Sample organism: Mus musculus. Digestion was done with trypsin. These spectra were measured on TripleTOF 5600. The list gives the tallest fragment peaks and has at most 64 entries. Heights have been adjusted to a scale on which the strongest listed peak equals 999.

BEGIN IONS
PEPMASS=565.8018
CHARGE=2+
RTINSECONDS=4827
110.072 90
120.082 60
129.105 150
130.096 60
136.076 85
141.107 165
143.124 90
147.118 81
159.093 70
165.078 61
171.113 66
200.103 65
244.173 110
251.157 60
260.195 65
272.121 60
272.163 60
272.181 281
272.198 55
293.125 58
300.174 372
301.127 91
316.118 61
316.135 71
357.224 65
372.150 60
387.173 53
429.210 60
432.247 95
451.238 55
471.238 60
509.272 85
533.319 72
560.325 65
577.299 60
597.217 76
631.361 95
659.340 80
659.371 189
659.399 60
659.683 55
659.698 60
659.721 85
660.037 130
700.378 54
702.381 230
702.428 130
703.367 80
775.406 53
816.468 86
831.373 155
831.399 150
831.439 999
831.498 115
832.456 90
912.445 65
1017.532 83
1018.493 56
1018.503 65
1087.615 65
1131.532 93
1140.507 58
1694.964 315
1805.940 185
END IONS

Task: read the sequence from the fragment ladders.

Since the precursor at m/z 565.8018 has charge 2+, its neutral mass is 1129.589 Da.

y-ion ladder, read starting at the C-terminus, from H2O plus a proton (19.018):
y1 147.118: +128.100 = K
y2 260.195: +113.077 = L/I
y4 432.247: +172.052 = possibly D + G
y5 560.325: +128.078 = Q
y6 631.361: +71.036 = A
y7 702.381: +71.020 = A
y8 831.439: +129.058 = E
y9 1017.532: +186.093 = W
Spacing between the final y ion and MH+: 113.06 = L/I

b ladder, read from the N-terminal end, beginning with a proton (1.007):
b2 300.174: +299.167 = possibly L/I + W
b3 429.210: +129.036 = E

The steps fix LWEAAQ(172.052 Da)LK, where a mass stands for residues that they leave open. I and L are not distinguished.

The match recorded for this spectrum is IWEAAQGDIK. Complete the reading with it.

172.052 Da is GD, whose residues add up to 172.048.
The whole peptide comes to 1129.577 Da, against 1129.589 measured.

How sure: 99%
Assignments: {"129.105": "y1-H2O", "147.118": "y1", "159.093": "imm W", "260.195": "y2", "272.181": "a2", "300.174": "b2", "357.224": "y3-H2O", "387.173": "internal WEA", "429.210": "b3", "432.247": "y4", "509.272": "y9^2", "560.325": "y5", "631.361": "y6", "702.381": "y7", "831.439": "y8", "832.456": "y8 13C", "1017.532": "y9"}